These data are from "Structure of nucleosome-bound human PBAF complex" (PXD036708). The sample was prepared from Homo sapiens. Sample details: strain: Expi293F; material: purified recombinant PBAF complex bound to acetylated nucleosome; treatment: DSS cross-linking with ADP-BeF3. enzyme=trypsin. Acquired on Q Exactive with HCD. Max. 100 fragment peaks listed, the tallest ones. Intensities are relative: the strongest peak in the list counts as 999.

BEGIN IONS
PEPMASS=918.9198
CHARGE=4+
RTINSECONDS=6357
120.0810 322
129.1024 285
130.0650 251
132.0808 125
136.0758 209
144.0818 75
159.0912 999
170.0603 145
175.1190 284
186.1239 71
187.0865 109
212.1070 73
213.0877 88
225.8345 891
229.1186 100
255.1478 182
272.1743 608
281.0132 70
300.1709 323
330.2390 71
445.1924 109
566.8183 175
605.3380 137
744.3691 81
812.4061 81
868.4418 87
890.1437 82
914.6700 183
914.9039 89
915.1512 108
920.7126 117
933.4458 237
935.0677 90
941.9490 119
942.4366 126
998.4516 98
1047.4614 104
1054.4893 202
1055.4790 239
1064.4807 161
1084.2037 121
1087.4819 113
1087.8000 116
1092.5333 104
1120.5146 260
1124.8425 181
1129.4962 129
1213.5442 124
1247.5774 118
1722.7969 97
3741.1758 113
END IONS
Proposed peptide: WILDTDIFNEWMN[Ammonia-loss]EEDYEVDENRKPVSFR [very low]
Precursor neutral mass: 3671.650 Da
Annotated peaks: 120.08 [imm. F], 136.08 [imm. Y], 159.09 [imm. W], 175.12 [y1], 229.12 [int LD], 272.17 [a2], 300.17 [b2], 445.19 [int LDTD], 566.82 [y9++], 605.34 [y5], 744.37 [b6], 914.67 [parent-NH3++++], 933.45 [y15-NH3++], 941.95 [y15++], 1087.48 [y26+++], 1120.51 [y18++], 1213.54 [y19++], 1247.58 [b10]